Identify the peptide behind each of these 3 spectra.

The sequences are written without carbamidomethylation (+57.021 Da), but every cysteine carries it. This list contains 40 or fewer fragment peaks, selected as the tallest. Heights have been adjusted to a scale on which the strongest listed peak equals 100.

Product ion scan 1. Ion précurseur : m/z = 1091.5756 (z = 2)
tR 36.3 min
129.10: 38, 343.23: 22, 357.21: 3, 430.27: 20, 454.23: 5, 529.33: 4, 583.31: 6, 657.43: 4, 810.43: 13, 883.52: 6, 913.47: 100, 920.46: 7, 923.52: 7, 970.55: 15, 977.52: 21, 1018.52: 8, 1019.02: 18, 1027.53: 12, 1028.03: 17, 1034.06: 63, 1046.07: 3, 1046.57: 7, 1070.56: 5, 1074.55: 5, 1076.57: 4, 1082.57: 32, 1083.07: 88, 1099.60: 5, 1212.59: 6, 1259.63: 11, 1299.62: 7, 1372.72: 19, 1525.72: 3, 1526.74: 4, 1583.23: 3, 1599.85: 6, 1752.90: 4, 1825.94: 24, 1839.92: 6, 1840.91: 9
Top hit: DLKPENILCESPEKVSPVK - 99%
Peaks accounted for: 913.47 y16++ | 1083.07 parent-NH3++ | 1034.06 y18++ | 129.10 y1-H2O | 1082.57 parent-H2O++ | 1825.94 y16 | 343.23 y3 | 977.52 y17++ | 430.27 y4 | 1372.72 y12 | 1019.02 b18++ M+1 | 970.55 y9 | 810.43 b7 | 1259.63 y11 | 1840.91 b16 M+1 | 1018.52 b18++ | 920.46 b16++ | 923.52 b8 | 1299.62 b11 | 1599.85 y14 | 883.52 y8 | 583.31 b5 | 1212.59 b10 | 1839.92 b16 | 1099.60 y10 | 454.23 int. PENI | 529.33 y5 | 1752.90 b15 | 657.43 y6 | 1526.74 b13 M+1 | 357.21 b3 | 1525.72 b13

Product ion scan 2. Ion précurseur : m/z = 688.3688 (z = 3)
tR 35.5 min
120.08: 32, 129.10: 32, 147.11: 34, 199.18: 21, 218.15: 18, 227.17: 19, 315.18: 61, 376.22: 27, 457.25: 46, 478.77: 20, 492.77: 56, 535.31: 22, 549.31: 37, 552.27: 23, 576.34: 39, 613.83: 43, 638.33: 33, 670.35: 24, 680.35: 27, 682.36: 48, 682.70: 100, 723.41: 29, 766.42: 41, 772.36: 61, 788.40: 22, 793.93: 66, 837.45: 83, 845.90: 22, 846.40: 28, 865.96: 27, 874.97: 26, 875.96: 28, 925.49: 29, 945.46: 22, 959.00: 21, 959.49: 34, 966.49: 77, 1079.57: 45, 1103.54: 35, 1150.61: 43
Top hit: SARPPEKFALENFTVSAAK - 99%
Peaks accounted for: 682.70 parent-NH3+++ | 837.45 y8 | 966.49 y9 | 315.18 b3 | 492.77 b9++ | 457.25 b8++ | 1079.57 y10 | 1150.61 y11 | 613.83 b11++ | 766.42 b7 | 576.34 y6 | 549.31 b10++ | 147.11 y1 | 638.33 b6 | 129.10 y1-H2O | 120.08 immonium F | 723.41 y7 | 865.96 y16-H2O++ | 376.22 y4 | 874.97 y16++ | 670.35 int. PPEKFA | 959.00 b18++ | 218.15 y2

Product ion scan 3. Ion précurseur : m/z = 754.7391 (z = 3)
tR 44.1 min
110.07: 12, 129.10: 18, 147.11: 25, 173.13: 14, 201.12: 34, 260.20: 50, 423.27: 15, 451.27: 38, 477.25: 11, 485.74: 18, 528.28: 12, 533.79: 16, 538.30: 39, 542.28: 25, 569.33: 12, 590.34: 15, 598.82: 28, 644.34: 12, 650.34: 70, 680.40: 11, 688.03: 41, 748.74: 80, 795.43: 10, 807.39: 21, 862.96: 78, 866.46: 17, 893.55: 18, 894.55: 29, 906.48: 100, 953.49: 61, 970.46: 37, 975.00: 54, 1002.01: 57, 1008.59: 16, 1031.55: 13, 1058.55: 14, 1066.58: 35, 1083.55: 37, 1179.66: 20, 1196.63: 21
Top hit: SLLHSPGDYILLSADKYEIK - 99%
Peaks accounted for: 906.48 y16++ | 748.74 parent-H2O+++ | 862.96 y15++ | 650.34 y17+++ | 953.49 y8 | 1002.01 b18++ | 975.00 y17++ | 260.20 y2 | 688.03 y18+++ | 538.30 b5 | 451.27 b4 | 970.46 b9 | 1083.55 b10 | 1066.58 y9 | 201.12 b2 | 598.82 b11++ | 147.11 y1 | 542.28 b10++ | 1196.63 b11 | 807.39 b8 | 1179.66 y10 | 129.10 y1-H2O | 485.74 b9++ | 866.46 y7 | 533.79 y9++ | 590.34 y10++ | 423.27 a4 | 173.13 a2 | 1058.55 b19++ | 1031.55 y18++ | 110.07 immonium H | 680.40 y5 | 477.25 y8++ | 795.43 y6

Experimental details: Conditions of this sample: run type: standard. Fragmentation: HCD. Sample: chemically synthesised peptides.